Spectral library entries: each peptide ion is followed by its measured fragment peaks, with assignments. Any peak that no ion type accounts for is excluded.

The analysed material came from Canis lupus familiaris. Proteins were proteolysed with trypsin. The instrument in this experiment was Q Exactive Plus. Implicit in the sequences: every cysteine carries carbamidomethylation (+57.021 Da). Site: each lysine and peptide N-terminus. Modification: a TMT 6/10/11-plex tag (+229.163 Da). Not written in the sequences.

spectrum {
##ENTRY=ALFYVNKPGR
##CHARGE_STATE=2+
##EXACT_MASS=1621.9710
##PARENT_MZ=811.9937
peak_mz | Relative intensity | ion
112.087 | 8 | imm R-NH3
136.076 | 27 | imm Y
158.093 | 4 | y1-NH3
175.119 | 12 | y1
230.170 | 100 | cleaved tag
273.212 | 16 | a1
301.208 | 33 | b1
329.193 | 13 | y3
386.298 | 5 | a2
414.292 | 19 | b2
561.361 | 13 | b3
647.900 | 4 | b7++
724.423 | 10 | b4
783.468 | 5 | y5-NH3
803.483 | 16 | parent-NH3++
823.493 | 5 | b5
899.560 | 6 | y6
1062.625 | 9 | y7
1209.699 | 11 | y8
1322.788 | 9 | y9
}
Certainty: 99%

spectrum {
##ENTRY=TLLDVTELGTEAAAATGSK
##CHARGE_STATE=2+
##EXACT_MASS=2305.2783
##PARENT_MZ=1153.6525
peak_mz | Relative intensity | ion
230.170 | 89 | cleaved tag
303.222 | 10 | a1
331.218 | 44 | b1
376.276 | 31 | y1
416.309 | 12 | a2
444.303 | 38 | b2
463.307 | 16 | y2
520.328 | 26 | y3
557.384 | 27 | b3
621.373 | 35 | y4
672.413 | 100 | b4
692.411 | 27 | y5
743.481 | 11 | a5
763.448 | 24 | y6
771.481 | 29 | b5
834.490 | 17 | y7
872.529 | 12 | b6
905.510 | 15 | y8
1001.565 | 32 | b7
1114.646 | 21 | b8
1135.596 | 12 | y10
1145.130 | 15 | parent-NH3++
1171.673 | 9 | b9
1192.649 | 24 | y11
1535.796 | 17 | y14
1634.850 | 11 | y15
}
Certainty: 99%